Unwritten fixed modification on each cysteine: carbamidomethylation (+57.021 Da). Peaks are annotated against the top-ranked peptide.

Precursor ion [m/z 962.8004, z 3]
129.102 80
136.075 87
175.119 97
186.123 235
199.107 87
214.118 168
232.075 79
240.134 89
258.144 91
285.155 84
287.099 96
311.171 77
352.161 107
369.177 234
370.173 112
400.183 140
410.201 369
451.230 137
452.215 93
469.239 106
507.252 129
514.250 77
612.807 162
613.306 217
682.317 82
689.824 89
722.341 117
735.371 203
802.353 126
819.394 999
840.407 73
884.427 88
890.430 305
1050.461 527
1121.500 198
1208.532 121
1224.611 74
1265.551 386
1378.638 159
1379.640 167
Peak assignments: 819.39 y9; 1050.46 y11; 1265.55 y14; 410.20 y9(2+); 890.43 y10; 1121.50 y12; 1379.64 y15 M+1; 1378.64 y15; 400.18 internal LDNG; 451.23 b5-H2O; 507.25 y5; 1208.53 y13; 722.34 y8; 370.17 b4; 352.16 b4-H2O; 469.24 b5; 175.12 y1; 287.10 internal DNG; 452.22 b5-NH3; 258.14 internal IGS; 240.13 internal IGS-H2O; 689.82 y15(2+); 199.11 internal PT; 285.16 internal NGI; 232.08 internal AC; 1224.61 b12
Hits:
#1 GNPTVEADVLLDNGIIGSACAPSGASTGSR (confidence 90%)
Modified residues: only the fixed ones | Precursor mass error: -1.1 ppm | Matched intensity: 72% | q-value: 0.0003 | Measured neutral mass: 2885.379 Da | Residues the ladder does not order: G1-T4, E6-D12, N13-I15, S23-A25, S26-S29

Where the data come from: Sample details: material: biological traces on historical clothing; extract: SDS-PAGE single band, trypsin digest. The proteins had been digested by trypsin. Tandem mass spectra were obtained on Orbitrap Astral.